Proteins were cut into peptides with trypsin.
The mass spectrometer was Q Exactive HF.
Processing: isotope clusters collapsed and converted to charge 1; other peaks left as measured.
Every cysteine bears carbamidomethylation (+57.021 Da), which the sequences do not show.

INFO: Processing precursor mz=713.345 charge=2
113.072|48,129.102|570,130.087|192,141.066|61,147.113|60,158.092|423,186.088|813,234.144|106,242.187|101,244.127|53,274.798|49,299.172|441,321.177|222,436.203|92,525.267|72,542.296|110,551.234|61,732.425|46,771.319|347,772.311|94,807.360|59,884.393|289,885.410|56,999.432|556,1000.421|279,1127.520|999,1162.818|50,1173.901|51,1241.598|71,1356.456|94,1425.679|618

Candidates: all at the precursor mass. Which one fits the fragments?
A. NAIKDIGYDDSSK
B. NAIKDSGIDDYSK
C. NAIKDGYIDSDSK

A = NAIKDIGYDDSSK. Matched b and y fragment ions: 12 for A, 8 for B and 10 for C.

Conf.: very high, 99%
Peak assignments: y1-H2O at 129.102; y1-NH3 at 130.087; y1 at 147.113; a2 at 158.092; b2 at 186.088; y2 at 234.144; int IK at 242.187; b3 at 299.172; y3 at 321.177; y4 at 436.203; b5-NH3 at 525.267; b5 at 542.296; y5 at 551.234; y7 at 771.319; y8 at 884.393; y9 at 999.432; y10 at 1127.520; precursor at 1425.679